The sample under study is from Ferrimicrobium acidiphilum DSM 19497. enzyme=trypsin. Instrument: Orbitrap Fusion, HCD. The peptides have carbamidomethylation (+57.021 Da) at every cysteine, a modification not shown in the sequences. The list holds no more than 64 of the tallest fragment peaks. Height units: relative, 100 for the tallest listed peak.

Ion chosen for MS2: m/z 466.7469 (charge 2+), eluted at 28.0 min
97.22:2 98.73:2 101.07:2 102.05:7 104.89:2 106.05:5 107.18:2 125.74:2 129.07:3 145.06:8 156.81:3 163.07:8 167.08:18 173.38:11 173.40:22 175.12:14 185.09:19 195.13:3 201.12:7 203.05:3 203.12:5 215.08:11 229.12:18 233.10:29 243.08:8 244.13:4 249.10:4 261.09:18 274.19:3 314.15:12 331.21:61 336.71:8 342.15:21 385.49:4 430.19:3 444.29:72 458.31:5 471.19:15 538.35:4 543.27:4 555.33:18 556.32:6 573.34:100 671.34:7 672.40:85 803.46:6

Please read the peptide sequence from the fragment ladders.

Precursor m/z 466.7469 at 2+ works out to 931.479 Da neutral mass.

y ladder, read from the C-terminal end, beginning with water plus a proton (19.018):
y1 175.12: +156.10 = R
y2 274.19: +99.07 = V
y3 331.21: +57.02 = G
y4 444.29: +113.08 = L/I
y5 573.34: +129.05 = E
y6 672.40: +99.06 = V
Between the last y ion and the whole peptide (MH+): 260.09 = maybe E + M; order not shown

Partial sequence: {260.09}VELGVR. Leu and Ile weigh the same, so both are written L.

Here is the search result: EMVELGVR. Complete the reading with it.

- EM: calculated 260.083, observed 260.09
Its calculated mass is 931.480 Da, and the precursor gives 931.479.

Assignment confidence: 99%
What each peak is:
102.05  a(1)
175.12  y(1)
201.12  internal VE-CO
229.12  internal VE
233.10  a(2)
243.08  b(2)-H2O
261.09  b(2)
274.19  y(2)
331.21  y(3)
336.71  y(6)(2+)
342.15  b(3)-H2O
444.29  y(4)
471.19  b(4)-H2O
555.33  y(5)-H2O
573.34  y(5)
672.40  y(6)